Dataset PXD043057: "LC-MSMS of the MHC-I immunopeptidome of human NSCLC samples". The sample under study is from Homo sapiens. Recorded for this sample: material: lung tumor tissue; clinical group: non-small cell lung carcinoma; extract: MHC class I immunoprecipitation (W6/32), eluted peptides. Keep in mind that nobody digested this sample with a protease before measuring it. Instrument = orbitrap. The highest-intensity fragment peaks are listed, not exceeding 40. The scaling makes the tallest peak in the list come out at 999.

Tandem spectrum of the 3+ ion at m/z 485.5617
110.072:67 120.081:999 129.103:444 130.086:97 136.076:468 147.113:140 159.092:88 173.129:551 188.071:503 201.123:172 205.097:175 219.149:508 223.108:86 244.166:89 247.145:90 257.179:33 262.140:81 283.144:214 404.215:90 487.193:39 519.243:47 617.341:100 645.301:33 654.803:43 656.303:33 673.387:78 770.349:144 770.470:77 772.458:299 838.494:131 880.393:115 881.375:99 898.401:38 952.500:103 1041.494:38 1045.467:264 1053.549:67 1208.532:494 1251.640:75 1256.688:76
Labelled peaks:
- Imm-H, 110.07
- Imm-F, 120.08
- y1-H2O, 129.10
- y1-NH3, 130.09
- Imm-Y, 136.08
- y1, 147.11
- a2, 219.15
- b2, 247.15
- y2, 262.14
- y4, 404.22
- y5, 519.24
- y11-H2O++, 645.30
- y6, 656.30
- y7, 770.35
- y8-H2O, 880.39
- y8-NH3, 881.38
- y8, 898.40
- y9, 1045.47
- y10, 1208.53
Peptide: FVYFQNHDAADK
ID confidence: almost certain, 99%
Modified residues: none
Elemental formula: C67H91N17O20
Monoisotopic mass: 1453.6626 Da
Explained intensity: 58%
Protein: Heterogeneous nuclear ribonucleoprotein A0 (HNRNPA0, Q13151)
Location: 143-154
Taxon: Homo sapiens
Precursor neutral mass: 1453.663 Da
Order taken from the database: F1-V2